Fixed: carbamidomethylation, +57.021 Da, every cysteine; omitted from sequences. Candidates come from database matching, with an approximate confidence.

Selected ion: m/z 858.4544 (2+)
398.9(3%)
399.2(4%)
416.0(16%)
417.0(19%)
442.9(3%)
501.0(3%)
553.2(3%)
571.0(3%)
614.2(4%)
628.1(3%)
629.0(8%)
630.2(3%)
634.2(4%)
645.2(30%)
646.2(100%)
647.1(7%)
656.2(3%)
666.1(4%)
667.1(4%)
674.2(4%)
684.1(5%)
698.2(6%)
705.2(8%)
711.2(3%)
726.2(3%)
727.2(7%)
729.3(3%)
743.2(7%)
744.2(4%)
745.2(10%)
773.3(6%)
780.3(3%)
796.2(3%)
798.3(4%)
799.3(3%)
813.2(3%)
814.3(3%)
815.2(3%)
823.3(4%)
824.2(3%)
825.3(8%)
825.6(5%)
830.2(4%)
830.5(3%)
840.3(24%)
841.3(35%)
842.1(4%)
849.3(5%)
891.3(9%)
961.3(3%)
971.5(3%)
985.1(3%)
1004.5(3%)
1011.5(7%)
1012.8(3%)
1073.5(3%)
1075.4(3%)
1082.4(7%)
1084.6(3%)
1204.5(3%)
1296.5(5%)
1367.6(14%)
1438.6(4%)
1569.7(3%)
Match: AVEVLAELWADVAAMK
Estimated probability: 0.90
Other possibilities: none
Mods: none
Precursor mass error: -1.3 ppm
Intensity explained: 19%
Backbone bonds with an ion: 11 of 15
Precursor neutral mass: 1714.894 Da
Peak identities:
398.9(3%) = ?
399.2(4%) = b4
416.0(16%) = ?
417.0(19%) = ?
442.9(3%) = ?
501.0(3%) = ?
553.2(3%) = ?
571.0(3%) = ?
614.2(4%) = ?
628.1(3%) = ?
629.0(8%) = ?
630.2(3%) = ?
634.2(4%) = y6
645.2(30%) = ?
646.2(100%) = ?
647.1(7%) = ?
656.2(3%) = ?
666.1(4%) = ?
667.1(4%) = ?
674.2(4%) = ?
684.1(5%) = ?
698.2(6%) = ?
705.2(8%) = y7
711.2(3%) = ?
726.2(3%) = ?
727.2(7%) = ?
729.3(3%) = ?
743.2(7%) = ?
744.2(4%) = ?
745.2(10%) = ?
773.3(6%) = y14++
780.3(3%) = ?
796.2(3%) = ?
798.3(4%) = ?
799.3(3%) = ?
813.2(3%) = ?
814.3(3%) = ?
815.2(3%) = ?
823.3(4%) = ?
824.2(3%) = ?
825.3(8%) = b8
825.6(5%) = ?
830.2(4%) = ?
830.5(3%) = ?
840.3(24%) = ?
841.3(35%) = ?
842.1(4%) = ?
849.3(5%) = prec-H2O++
891.3(9%) = y8
961.3(3%) = ?
971.5(3%) = ?
985.1(3%) = ?
1004.5(3%) = y9
1011.5(7%) = b9
1012.8(3%) = ?
1073.5(3%) = ?
1075.4(3%) = ?
1082.4(7%) = b10
1084.6(3%) = ?
1204.5(3%) = y11
1296.5(5%) = b12
1367.6(14%) = b13
1438.6(4%) = b14
1569.7(3%) = b15

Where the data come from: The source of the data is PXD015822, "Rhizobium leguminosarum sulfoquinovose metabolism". Sample species: Rhizobium cf. leguminosarum. Recorded for this sample: material: whole cell lysate; treatment: sulfoquinovose. Proteolysis was carried out with trypsin. Note that the data were acquired on LTQ Orbitrap Elite with CID fragmentation. Expect fragment mass errors of up to 0.5 m/z.